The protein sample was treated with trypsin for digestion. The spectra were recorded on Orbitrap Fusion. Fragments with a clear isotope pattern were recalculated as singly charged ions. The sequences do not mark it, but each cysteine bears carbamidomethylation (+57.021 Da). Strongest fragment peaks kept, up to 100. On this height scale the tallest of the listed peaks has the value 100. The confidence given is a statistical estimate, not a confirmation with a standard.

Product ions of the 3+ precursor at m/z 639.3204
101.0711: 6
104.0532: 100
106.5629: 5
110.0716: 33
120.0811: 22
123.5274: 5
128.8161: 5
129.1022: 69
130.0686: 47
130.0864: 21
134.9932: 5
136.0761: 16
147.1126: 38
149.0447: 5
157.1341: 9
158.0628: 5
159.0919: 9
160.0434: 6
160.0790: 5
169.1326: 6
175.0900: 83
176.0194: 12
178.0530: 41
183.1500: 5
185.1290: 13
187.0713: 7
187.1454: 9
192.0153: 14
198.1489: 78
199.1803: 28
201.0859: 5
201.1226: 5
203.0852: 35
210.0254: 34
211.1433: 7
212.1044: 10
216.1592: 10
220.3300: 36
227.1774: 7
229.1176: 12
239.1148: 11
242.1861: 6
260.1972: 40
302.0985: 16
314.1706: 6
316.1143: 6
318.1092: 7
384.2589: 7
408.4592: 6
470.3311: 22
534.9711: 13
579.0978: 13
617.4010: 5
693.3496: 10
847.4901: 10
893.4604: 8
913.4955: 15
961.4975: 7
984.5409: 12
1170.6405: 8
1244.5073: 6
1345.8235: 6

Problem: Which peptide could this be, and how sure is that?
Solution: MADDAELSVHETFPILK
ID confidence: firm, 99%

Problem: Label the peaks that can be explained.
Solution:
mz,ion
104.0532,imm(M)
110.0716,imm(H)
120.0811,imm(F)
129.1022,y1-H2O
130.0864,y1-NH3
147.1126,y1
175.0900,a2
183.1500,internal-PI-CO
187.0713,internal-AD
187.1454,y3²⁺
201.0859,internal-AE
201.1226,internal-LS
203.0852,b2
211.1433,internal-PI
242.1861,y2-H2O
260.1972,y2
302.0985,internal-ADD
314.1706,internal-AEL
316.1143,internal-DAE
318.1092,b3
470.3311,y4
617.4010,y5
847.4901,y7
984.5409,y8
1170.6405,y10

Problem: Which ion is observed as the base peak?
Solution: m/z 104.0532, ion imm(M), the immonium ion of methionine.